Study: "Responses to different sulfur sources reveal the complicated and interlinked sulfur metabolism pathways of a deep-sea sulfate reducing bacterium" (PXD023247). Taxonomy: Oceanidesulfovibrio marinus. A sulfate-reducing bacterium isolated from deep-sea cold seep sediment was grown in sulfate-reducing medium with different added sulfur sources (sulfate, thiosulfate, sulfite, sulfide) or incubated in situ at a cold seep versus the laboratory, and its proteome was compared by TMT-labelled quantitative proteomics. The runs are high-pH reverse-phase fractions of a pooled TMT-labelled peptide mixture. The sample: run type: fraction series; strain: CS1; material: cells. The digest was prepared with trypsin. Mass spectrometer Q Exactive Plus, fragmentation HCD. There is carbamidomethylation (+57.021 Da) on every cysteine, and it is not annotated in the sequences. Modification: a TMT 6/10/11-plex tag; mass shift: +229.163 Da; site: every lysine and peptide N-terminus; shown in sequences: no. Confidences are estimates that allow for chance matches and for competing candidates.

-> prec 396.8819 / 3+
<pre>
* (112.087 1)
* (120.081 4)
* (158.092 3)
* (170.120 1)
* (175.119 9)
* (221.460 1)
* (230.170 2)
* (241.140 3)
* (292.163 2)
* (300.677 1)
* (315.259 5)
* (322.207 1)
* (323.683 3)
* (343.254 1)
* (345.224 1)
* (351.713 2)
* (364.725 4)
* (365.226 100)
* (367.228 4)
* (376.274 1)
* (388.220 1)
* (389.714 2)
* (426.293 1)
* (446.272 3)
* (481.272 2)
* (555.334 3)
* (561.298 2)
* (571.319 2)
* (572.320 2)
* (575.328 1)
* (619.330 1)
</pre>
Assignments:
175.119	y1 +R
345.224	y3 +AV
446.272	y4 +T
561.298	y5 +D
367.228	b1 +H
481.272	b2 +N
241.140	b2^2+
158.092	y1-NH3
112.087	imm R-NH3
120.081	imm F
230.170	cleaved tag
Proposed sequence: HNFDTAVR
Reliability: 99%
PTMs: only the fixed ones
Formula: C49[13C]4H82N15[15N]O15
Matched intensity: 20%
Protein match: Tetratricopeptide repeat protein (DQK91_17545, A0A6P1ZC57)
Protein positions: 171-178
Protein's organism: Oceanidesulfovibrio marinus
Measured neutral mass: 1187.624 Da